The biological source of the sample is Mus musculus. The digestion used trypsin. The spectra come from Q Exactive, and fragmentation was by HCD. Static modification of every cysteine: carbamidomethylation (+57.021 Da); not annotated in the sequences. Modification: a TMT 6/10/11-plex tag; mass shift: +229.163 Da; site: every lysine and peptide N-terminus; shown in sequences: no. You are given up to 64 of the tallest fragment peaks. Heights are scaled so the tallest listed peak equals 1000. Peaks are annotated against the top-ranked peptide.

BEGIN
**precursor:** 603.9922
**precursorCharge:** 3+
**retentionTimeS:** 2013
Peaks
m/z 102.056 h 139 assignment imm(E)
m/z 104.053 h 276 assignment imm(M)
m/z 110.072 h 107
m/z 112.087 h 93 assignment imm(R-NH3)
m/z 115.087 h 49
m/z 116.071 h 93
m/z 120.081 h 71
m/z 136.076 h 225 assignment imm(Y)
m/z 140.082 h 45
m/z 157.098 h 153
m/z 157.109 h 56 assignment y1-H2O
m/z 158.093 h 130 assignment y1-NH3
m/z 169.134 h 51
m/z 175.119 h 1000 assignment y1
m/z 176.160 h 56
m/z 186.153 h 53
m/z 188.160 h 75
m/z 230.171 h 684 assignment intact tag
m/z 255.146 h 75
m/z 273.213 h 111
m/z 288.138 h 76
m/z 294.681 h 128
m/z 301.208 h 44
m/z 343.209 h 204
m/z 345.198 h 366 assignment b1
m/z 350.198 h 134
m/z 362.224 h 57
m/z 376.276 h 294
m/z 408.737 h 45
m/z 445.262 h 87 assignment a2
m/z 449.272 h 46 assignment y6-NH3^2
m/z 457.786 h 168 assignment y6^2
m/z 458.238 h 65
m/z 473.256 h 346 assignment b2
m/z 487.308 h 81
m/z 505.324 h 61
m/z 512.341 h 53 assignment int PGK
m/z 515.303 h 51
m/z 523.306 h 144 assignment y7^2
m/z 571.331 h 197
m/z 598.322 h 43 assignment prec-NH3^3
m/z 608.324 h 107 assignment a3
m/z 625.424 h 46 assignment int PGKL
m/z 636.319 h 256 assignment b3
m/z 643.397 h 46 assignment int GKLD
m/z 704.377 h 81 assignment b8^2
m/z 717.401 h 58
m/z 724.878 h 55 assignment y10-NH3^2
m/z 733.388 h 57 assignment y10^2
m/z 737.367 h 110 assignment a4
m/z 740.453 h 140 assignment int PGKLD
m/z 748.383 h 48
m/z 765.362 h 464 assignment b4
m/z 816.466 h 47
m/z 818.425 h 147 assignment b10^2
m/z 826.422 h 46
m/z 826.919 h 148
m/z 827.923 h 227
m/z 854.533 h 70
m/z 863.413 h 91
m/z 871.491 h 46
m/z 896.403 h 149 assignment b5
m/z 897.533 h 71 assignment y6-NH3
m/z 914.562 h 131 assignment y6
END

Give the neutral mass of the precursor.
Multiplying (m/z − 1.00728) by 3 gives a neutral mass of 1808.955 Da.

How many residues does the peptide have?
Peptide length = 11 residues.

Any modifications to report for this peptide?
No, none.

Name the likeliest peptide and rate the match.
DQYEMPGKLDR (confidence 0.99)

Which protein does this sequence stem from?
Titin (Ttn, A2ASS6), residues 33796 to 33806.